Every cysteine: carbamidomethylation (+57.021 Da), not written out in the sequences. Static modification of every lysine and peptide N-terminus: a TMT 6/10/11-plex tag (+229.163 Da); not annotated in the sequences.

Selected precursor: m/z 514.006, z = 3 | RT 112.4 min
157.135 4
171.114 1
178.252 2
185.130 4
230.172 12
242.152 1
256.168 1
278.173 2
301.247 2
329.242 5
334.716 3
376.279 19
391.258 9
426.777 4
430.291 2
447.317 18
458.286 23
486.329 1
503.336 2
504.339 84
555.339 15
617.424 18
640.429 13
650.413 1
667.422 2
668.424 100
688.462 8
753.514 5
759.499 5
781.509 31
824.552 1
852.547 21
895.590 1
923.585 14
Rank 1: VEPLIAALGAK (confidence 99%)
Mods: only the fixed ones | Formula: C66[13C]8H128N14[15N]2O18 | Explained intensity: 95% | From protein: Sulfite reductase, dissimilatory-type beta subunit (Dhaf_0253, B8G0Q2) | Protein positions: 96-106 | Protein's organism: Desulfitobacterium hafniense | Precursor neutral mass: 1538.996 Da | Order not shown by the fragments: none
Assignments:
y_1	376.28
y_2	447.32
y_3	504.34
y_4	617.42
y_5	688.46
y_6	759.50
b_1	329.24
b_2	458.29
b_3	555.34
b_4	668.42
b_5	781.51
b_6	852.55
b_7	923.59
y_3-H2O	486.33
b_4-H2O	650.41
a_1	301.25
a_2	430.29
a_4	640.43
a_5	753.51
a_6	824.55
a_7	895.59
IA-CO internal	157.14
LG internal	171.11
IA internal	185.13
ALG internal	242.15
IAA internal	256.17
tag ion	230.17

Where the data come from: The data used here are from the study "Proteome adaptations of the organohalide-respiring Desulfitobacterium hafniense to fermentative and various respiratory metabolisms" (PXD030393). The sample originates from Desulfitobacterium hafniense DCB-2. Recorded for this sample: strain: DCB-2; material: cells; extract: OFF-Gel peptide fraction; fraction: 05. The proteins had been digested by trypsin. MS/MS on Orbitrap Fusion Lumos, fragmentation by HCD.